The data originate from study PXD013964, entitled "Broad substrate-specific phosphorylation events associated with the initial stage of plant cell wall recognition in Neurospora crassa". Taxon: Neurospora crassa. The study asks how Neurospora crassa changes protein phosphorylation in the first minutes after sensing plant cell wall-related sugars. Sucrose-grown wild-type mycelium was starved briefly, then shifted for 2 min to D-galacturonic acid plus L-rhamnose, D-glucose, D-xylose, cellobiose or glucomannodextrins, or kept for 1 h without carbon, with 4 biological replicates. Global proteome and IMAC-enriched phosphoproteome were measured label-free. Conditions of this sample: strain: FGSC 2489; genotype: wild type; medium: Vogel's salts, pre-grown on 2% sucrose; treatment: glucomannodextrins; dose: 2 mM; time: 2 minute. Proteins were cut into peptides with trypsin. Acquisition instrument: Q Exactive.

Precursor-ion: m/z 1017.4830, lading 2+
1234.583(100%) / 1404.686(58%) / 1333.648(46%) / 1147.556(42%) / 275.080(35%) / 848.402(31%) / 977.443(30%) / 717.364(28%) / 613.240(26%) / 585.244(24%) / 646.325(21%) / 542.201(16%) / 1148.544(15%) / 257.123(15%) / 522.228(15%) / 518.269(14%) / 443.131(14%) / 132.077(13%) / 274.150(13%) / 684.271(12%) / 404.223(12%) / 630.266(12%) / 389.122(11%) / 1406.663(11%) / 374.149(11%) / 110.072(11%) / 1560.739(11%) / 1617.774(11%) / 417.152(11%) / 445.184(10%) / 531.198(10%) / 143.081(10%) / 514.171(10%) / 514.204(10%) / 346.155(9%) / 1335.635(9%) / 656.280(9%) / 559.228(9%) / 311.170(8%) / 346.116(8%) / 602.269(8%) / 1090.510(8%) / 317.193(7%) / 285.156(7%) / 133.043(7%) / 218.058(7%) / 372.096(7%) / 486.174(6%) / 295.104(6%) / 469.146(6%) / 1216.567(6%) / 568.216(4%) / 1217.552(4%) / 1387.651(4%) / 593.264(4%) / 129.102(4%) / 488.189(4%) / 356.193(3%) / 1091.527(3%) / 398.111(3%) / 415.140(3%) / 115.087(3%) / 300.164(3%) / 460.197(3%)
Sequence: AANC[Carbamidomethyl]GGVAVSGLEMAQNSQR[Methyl]
Estimated confidence: 0.90
Mods: carbamidomethylation on C4 and methylation on R20
Chemical formula: C80H136N28O30S2
Explained intensity: 71%
Bonds covered: 15 of 19
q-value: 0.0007
Organism: Neurospora crassa
Matched peaks:
ion	m/z
y2	317.193
y3	404.223
y4	518.269
y5	646.325
y6	717.364
y7	848.402
y8	977.443
y10	1147.556
y11	1234.583
y12	1333.648
y13	1404.686
y16	1617.774
b2	143.081
b3	257.123
b4	417.152
b6	531.198
b7	630.266
y2-17	300.164
y11-18	1216.567
y11-17	1217.552
y13-17	1387.651
b6-17	514.171
b7-17	613.240
b8-17	684.271
a2	115.087
a7	602.269
internal C[Carbamidomethyl]G	218.058
internal NC[Carbamidomethyl]	275.080
internal GGVA	285.156
internal ANC[Carbamidomethyl]	346.116
internal C[Carbamidomethyl]GGV	374.149
internal NC[Carbamidomethyl]GG	389.122
internal MAQN	445.184
Imm-C(cam)	133.043